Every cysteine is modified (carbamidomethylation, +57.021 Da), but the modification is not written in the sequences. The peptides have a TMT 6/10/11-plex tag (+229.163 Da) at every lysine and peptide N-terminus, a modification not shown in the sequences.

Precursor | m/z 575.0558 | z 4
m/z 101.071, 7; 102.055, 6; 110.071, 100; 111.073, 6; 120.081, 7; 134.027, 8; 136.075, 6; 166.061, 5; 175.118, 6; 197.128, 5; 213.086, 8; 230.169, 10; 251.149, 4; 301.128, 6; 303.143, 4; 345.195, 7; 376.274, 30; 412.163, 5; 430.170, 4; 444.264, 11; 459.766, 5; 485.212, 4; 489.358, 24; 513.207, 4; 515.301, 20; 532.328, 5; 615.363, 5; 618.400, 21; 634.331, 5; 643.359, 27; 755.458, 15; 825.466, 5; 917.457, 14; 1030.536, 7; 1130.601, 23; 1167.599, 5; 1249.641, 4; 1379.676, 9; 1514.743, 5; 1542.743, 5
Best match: none found
Measured neutral mass: 2296.194 Da

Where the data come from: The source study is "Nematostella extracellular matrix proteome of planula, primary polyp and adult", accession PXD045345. This sample is of Nematostella vectensis origin. Sample conditions: material: decellularized mesoglea (extracellular matrix). Protein digestion was performed with trypsin. The instrument in this experiment was Q Exactive.